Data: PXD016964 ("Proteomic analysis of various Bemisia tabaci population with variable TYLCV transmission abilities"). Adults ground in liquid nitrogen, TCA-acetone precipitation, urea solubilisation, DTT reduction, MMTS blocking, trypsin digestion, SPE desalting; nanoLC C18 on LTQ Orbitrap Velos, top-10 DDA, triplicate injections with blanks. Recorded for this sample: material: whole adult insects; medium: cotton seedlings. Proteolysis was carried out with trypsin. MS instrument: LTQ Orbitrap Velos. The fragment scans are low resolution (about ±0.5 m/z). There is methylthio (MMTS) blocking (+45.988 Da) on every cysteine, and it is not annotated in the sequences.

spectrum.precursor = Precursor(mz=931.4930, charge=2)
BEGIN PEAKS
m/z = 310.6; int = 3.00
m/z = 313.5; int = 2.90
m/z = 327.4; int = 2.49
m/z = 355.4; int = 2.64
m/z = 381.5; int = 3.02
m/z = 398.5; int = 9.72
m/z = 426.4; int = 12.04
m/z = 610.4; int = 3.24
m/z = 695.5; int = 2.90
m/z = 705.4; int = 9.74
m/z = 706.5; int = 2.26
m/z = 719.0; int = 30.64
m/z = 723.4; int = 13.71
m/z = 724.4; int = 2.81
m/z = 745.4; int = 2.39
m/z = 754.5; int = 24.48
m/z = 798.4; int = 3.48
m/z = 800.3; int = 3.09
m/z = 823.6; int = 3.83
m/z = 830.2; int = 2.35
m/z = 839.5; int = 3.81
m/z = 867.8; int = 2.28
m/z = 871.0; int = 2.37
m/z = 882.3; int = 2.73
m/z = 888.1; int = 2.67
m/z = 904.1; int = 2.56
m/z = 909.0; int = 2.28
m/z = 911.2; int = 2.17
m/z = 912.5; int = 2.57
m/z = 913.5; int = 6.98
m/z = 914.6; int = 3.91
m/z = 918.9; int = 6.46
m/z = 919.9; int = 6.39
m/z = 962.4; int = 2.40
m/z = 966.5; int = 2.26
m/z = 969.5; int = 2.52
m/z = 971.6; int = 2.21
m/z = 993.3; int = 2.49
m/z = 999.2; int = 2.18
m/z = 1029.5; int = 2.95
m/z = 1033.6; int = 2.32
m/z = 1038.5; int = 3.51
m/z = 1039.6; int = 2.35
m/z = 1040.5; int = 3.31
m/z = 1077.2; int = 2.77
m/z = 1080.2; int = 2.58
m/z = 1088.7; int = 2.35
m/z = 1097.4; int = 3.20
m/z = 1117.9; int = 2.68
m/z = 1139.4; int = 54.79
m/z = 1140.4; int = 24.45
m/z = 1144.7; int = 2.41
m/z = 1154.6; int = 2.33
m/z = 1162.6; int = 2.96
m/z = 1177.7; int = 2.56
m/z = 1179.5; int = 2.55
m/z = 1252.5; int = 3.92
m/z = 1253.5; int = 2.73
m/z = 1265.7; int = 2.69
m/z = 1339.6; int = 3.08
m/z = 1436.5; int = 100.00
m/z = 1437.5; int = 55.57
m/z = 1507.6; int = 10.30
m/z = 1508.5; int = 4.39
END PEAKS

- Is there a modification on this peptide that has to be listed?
  None.

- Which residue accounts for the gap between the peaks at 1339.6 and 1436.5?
  The spacing of 96.9 matches proline (P), whose residue mass is 97.1.

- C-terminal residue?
  The residue is lysine (K).

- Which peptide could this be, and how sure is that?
  1) ALGLAPSLPEDLYCLIK (99%)

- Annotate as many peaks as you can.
  426.4 b5, 610.4 b7, 705.4 b8-H2O, 706.5 b8-H2O isotope, 719.0 y12²⁺, 723.4 b8, 724.4 b8 isotope, 754.5 y13²⁺, 798.4 y6, 839.5 y15²⁺, 913.5 y7, 914.6 y7 isotope, 1139.4 y9, 1140.4 y9 isotope, 1177.7 b12, 1252.5 y10, 1253.5 y10 isotope, 1339.6 y11, 1436.5 y12, 1437.5 y12 isotope, 1507.6 y13, 1508.5 y13 isotope

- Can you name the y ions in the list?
  y6, y7, y9, y10, y11, y12, y13 and y15.